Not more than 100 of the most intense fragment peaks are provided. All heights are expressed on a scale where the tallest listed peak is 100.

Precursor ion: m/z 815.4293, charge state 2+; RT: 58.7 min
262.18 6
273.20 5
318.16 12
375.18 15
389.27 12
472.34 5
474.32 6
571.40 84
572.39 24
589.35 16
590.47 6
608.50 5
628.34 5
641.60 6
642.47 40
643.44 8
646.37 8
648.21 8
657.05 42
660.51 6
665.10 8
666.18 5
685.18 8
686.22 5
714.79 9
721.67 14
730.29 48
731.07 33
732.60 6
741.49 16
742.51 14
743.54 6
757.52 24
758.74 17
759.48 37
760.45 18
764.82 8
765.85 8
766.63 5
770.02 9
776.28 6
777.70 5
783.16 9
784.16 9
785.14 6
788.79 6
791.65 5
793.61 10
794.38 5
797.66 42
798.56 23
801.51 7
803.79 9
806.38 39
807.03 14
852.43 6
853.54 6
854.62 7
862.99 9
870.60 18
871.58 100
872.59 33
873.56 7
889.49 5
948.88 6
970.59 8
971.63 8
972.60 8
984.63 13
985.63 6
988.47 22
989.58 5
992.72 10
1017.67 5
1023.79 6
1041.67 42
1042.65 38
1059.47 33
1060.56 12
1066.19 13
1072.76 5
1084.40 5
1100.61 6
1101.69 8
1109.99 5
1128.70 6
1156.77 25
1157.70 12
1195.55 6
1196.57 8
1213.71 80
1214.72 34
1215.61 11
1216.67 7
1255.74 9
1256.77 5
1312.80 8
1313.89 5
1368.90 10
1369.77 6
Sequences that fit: {"VAFVGDGINDAPVLSR": "confident"}
Modified residues: none
Monoisotopic mass: 1628.8522 Da
Mass error: -5.0 ppm
Share of listed intensity explained: 63%
Bonds covered: 12 of 15
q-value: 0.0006
Order not fixed by the main ion series: V1-A2, P12-V13, S15-R16
Ions assigned:
- y2, 262.18
- y3, 375.18
- y5, 571.40
- y6, 642.47
- y7, 757.52
- y8, 871.58
- y9, 984.63
- y10, 1041.67
- y11, 1156.77
- y12, 1213.71
- y13, 1312.80
- y13++, 657.05
- y14++, 730.29
- b3, 318.16
- b6, 589.35
- b7, 646.37
- b8, 759.48
- b9, 873.56
- b10, 988.47
- b11, 1059.47
- b13, 1255.74
- b14, 1368.90
- y12-NH3, 1196.57
- b7-H2O, 628.34
- b8-H2O, 741.49
- b10-H2O, 970.59
- a4, 389.27
- precursor-H2O++, 806.38
- y5 iso1, 572.39
- b6 iso1, 590.47
- y6 iso1, 643.44
- b8 iso1, 760.45
- y8 iso1, 872.59
- y9 iso1, 985.63
- b10 iso1, 989.58
- b11 iso1, 1060.56
- y11 iso1, 1157.70
- y12 iso1, 1214.72
- b13 iso1, 1256.77
- y13 iso1, 1313.89
- b14 iso1, 1369.77

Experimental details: Sample details: medium: YCFA medium. The protease here was trypsin. The fragments were produced by CID. Fragment tolerance: 0.5 m/z.